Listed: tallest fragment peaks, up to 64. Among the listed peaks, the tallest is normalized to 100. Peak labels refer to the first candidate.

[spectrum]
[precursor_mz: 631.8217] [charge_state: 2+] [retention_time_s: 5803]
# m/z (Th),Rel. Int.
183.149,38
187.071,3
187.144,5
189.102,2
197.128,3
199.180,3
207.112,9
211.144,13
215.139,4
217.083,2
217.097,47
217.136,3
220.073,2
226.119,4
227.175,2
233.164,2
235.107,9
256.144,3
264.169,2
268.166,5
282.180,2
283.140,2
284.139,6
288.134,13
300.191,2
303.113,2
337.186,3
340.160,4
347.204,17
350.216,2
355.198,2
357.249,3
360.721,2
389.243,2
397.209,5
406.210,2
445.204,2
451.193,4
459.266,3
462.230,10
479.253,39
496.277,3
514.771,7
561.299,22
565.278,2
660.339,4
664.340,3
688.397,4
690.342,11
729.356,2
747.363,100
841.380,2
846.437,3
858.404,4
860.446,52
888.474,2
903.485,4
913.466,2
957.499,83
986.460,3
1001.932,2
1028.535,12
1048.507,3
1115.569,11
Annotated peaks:
347.204  y3 +ATR
462.230  y4 +D
561.299  y5 +V
690.342  y6 +E
747.363  y7 +G
860.446  y8 +L
957.499  y9 +P
479.253  y9^2
1028.535  y10 +A
514.771  y10^2
1115.569  y11 +S
235.107  b2 +FS
445.204  y4-NH3
729.356  y7-H2O
217.097  b2-H2O
288.134  b3-H2O
207.112  a2
183.149  internal PL-CO
187.071  internal GE
211.144  internal PL
268.166  internal PLG
282.180  internal APL
397.209  internal PLGE
496.277  internal PLGEV
Candidates, best first: {"FSAPLGEVDATR": 0.99}
Theoretical neutral mass: 1261.6303 Da
Precursor mass error: -1.1 ppm
Cleavages seen: 9 of 11
From protein: Isochorismate synthase MenF (menF, Q8KBE9)
Protein positions: 63-74
Species: Chlorobaculum tepidum
Stretches of unproven order: A10-R12

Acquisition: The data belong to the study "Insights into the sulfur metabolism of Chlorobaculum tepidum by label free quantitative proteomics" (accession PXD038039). Sample origin: Chlorobaculum tepidum TLS. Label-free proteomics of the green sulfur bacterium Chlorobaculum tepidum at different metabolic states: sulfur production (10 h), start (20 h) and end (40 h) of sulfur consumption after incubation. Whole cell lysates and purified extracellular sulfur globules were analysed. Recorded for this sample: material: whole cell lysate; time: 40 hours post incubation. The proteins had been digested by trypsin. Which fragmentation method? HCD.